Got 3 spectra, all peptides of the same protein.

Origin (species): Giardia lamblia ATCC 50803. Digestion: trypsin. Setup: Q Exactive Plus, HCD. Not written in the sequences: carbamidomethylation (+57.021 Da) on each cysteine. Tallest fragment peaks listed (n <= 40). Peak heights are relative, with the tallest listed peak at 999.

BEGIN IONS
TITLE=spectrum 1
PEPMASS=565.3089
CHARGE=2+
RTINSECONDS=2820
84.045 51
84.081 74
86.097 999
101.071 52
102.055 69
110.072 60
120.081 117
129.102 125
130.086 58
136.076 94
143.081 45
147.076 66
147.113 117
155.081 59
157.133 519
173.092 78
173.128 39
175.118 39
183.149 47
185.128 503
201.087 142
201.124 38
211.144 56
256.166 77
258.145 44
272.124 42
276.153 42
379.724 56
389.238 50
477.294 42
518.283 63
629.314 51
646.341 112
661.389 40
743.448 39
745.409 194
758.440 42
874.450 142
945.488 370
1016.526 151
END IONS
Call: LAAEVQELEK, probability 99%
Labelled peaks:
y1: 147.113
y2: 276.153
y3: 389.238
y4: 518.283
y5: 646.341
y6: 745.409
y7: 874.450
y8: 945.488
y9: 1016.526
b2: 185.128
b3: 256.166
y1-H2O: 129.102
y1-NH3: 130.086
y2-H2O: 258.145
y5-NH3: 629.314
a2: 157.133
internal AA: 143.081
internal AE-CO: 173.092
internal AE: 201.087
internal AAE: 272.124
immonium E-H2O: 84.045
immonium K-NH3: 84.081
immonium L/I: 86.097
immonium Q: 101.071
immonium E: 102.055

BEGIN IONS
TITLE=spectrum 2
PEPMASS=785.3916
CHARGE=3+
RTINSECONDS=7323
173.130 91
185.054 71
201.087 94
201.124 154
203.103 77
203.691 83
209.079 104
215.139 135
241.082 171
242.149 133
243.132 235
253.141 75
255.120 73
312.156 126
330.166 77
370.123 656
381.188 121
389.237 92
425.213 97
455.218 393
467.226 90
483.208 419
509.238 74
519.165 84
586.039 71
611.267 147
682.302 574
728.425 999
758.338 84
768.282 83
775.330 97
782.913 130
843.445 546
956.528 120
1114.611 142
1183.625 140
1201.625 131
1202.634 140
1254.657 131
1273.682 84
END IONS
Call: (pyro)-QEELQAAESLASGTLDPELLEK, probability 99%
Labelled peaks:
y3: 389.237
y6: 728.425
y7: 843.445
y8: 956.528
y10: 1114.611
y11: 1201.625
b2: 241.082
b3: 370.123
b4: 483.208
b5: 611.267
b6: 682.302
y11-H2O: 1183.625
y12-H2O: 1254.657
internal SL-CO: 173.130
internal AE: 201.087
internal SL: 201.124
internal TL: 215.139
internal LQ: 242.149
internal EL: 243.132
internal ESL-H2O: 312.156
internal ESL: 330.166
y11 iso1: 1202.634

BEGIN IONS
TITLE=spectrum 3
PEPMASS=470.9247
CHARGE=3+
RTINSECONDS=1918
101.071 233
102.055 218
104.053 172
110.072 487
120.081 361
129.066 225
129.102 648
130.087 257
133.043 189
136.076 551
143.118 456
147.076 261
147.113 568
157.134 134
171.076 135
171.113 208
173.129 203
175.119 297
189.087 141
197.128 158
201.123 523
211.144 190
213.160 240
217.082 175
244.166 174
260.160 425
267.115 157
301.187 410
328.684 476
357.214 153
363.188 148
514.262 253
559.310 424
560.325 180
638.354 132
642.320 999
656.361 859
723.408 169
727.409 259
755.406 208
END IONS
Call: ERVEQIPPVSEK, probability 99%
Labelled peaks:
y1: 147.113
y3: 363.188
y5: 559.310
y6: 656.361
y6^2: 328.684
b4: 514.262
b5: 642.320
b6: 755.406
y1-H2O: 129.102
y1-NH3: 130.087
y6-H2O: 638.354
a1: 102.055
a6: 727.409
immonium Q: 101.071

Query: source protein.
Flagellar exit site protein (GL50803_008855, A8BCE5, Giardia intestinalis).

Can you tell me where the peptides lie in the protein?
QEELQAAESLASGTLDPELLEK (535-556), LAAEVQELEK (591-600), ERVEQIPPVSEK (735-746).

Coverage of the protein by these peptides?
5% of the sequence (44 out of 932 residues).